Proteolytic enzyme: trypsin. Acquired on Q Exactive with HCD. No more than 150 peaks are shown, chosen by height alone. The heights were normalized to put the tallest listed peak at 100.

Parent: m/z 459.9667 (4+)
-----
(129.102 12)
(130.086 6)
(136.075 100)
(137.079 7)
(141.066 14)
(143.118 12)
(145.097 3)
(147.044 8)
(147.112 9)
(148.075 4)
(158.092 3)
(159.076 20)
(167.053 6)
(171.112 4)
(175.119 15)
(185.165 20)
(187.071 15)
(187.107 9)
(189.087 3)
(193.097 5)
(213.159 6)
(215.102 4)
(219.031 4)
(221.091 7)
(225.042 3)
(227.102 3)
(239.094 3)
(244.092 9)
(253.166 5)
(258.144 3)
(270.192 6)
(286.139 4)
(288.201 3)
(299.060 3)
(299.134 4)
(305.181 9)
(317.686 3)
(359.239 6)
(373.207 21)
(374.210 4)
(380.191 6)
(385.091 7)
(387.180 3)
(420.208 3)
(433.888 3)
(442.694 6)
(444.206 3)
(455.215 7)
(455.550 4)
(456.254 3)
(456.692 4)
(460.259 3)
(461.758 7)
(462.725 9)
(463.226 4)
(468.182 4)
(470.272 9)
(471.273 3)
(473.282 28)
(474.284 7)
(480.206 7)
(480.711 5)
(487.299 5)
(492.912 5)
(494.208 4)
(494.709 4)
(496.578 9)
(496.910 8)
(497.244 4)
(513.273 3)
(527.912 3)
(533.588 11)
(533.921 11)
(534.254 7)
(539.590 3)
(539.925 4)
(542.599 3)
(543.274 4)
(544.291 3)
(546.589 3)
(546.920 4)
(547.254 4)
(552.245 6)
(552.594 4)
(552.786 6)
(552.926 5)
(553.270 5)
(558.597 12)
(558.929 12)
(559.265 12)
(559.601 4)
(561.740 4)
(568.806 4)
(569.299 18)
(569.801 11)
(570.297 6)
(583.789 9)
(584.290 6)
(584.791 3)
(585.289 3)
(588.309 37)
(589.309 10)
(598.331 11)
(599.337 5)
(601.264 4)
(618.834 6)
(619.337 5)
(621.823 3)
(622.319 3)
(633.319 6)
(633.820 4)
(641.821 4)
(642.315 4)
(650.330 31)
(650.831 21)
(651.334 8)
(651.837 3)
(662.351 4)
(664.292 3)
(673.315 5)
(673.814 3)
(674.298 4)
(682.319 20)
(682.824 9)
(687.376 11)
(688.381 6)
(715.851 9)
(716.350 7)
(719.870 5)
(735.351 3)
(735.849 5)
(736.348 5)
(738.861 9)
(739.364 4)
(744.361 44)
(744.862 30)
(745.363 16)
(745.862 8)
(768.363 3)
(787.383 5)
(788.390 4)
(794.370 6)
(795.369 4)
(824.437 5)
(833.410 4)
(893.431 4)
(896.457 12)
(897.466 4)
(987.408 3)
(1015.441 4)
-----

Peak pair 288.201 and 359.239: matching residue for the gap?
The observed gap, 71.038, agrees with the residue mass of alanine (A), 71.037.

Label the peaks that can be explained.
y1 175.119, y2 288.201, y3 359.239, y4 473.282, y5 588.309, y6 687.376, y7 824.437, y10^2 621.823, y11^2 650.330, y11^3 433.888, y12^2 715.851, y13^2 744.361, y13^3 496.578, y14^3 539.590, y15^3 558.597, b2 221.091, y1-NH3 158.092, y2-H2O 270.192, y4-NH3 456.254, y11-NH3^2 641.821, y13-H2O^2 735.351, y13-NH3^2 735.849, a2 193.097, int. GEG 244.092, Imm-Y 136.075, Imm-Y M+1 137.079, y4 M+1 474.284, y13^3 M+1 496.910, y13^3 M+2 497.244, y14^3 M+1 539.925, y15^3 M+1 558.929, y15^3 M+2 559.265, y15^3 M+3 559.601, y5 M+1 589.309, y10^2 M+1 622.319, y11^2 M+1 650.831, y11^2 M+2 651.334, y11^2 M+3 651.837, y6 M+1 688.381, y12^2 M+1 716.350, y13-NH3^2 M+1 736.348, y13^2 M+1 744.862, y13^2 M+2 745.363, y13^2 M+3 745.862

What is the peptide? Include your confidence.
YGEGMGFRDHVDNAIR
Match probability: 0.99